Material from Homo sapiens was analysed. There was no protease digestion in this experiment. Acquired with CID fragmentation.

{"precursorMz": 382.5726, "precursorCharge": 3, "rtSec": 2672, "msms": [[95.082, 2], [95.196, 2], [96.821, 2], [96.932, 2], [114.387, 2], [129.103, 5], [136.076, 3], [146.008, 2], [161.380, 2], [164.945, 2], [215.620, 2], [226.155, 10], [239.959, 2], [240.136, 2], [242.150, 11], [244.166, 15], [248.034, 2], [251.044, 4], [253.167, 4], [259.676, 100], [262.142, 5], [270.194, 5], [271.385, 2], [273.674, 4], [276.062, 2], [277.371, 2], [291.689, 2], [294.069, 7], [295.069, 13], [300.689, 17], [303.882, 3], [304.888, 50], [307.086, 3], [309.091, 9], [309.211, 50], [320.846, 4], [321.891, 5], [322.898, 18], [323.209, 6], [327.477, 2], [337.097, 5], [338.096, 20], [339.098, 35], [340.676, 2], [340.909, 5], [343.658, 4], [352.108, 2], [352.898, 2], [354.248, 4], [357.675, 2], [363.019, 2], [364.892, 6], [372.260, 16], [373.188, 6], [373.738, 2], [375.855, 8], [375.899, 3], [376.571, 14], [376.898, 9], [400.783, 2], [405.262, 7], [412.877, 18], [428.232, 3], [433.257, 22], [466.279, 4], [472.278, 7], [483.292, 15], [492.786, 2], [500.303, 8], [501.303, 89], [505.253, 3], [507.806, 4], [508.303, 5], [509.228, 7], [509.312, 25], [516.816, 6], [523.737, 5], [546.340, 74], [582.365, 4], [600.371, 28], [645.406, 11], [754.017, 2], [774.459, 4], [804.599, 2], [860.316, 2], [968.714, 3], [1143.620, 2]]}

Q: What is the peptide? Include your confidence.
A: IRYLVEKPK - 99%

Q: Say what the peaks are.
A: {"y1-H2O": 129.103, "imm. Y": 136.076, "y2-H2O": 226.155, "y4-H2O++": 242.150, "y2": 244.166, "b2-NH3": 253.167, "b2": 270.194, "b4++": 273.674, "y5-H2O++": 291.689, "y5++": 300.689, "b5++": 323.209, "y3-H2O": 354.248, "y3": 372.260, "p-H2O+++": 376.571, "p-NH3+++": 376.898, "a3": 405.262, "b3": 433.257, "y4-H2O": 483.292, "b8++": 500.303, "y4": 501.303, "y8-H2O++": 507.806, "y8-NH3++": 508.303, "y8++": 516.816, "b4": 546.340, "y5-H2O": 582.365, "y5": 600.371, "b5": 645.406, "b6": 774.459}

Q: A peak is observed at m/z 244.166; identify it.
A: At m/z 244.166 the ion is y2, which denotes the last 2 residues (PK), charge 1+.

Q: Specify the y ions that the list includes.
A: y2, y3, y4, y5 and y8.

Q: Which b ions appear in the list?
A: b2, b3, b4, b5, b6 and b8.

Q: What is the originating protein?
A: Actin-related protein 10 (ACTR10, Q9NZ32), residues 323 to 331.